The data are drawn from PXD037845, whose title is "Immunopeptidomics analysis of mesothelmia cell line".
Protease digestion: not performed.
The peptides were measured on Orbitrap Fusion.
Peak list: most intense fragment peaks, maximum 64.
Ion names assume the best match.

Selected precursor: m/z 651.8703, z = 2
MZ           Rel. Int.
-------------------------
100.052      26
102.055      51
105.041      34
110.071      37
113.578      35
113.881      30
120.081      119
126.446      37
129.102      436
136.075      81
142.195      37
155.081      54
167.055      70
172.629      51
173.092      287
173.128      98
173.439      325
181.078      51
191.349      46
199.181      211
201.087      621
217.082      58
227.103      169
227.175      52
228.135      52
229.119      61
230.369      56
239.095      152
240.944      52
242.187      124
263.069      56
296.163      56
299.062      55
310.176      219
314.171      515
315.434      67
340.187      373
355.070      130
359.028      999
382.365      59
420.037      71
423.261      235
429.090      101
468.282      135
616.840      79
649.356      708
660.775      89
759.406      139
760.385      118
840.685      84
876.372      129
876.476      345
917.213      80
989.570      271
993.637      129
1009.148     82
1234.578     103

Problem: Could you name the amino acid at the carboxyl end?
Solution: Y, tyrosine.

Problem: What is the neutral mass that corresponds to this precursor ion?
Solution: Using (m/z − 1.00728) × 2, the mass is 1301.726 Da.

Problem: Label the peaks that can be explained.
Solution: 310.176 y2+ +KY; 423.261 y3+ +L; 649.356 y5+ +PE; 876.476 y7+ +VQ; 989.570 y8+ +I; 201.087 b2+ +AE; 314.171 b3+ +L; 759.406 y6-H2O+; 760.385 y6-NH3+; 296.163 b3-H2O+; 173.092 a2+; 199.181 internal LI-CO; 227.103 internal PE; 227.175 internal LI; 228.135 internal VQ; 242.187 internal LK; 340.187 internal PEL; 468.282 internal PELK; 102.055 imm(E); 136.075 imm(Y)

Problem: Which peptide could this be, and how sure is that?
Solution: AELIVQPELKY
Assignment confidence: 99%
Next best: nothing close

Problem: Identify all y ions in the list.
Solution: y2, y3, y5, y7 and y8.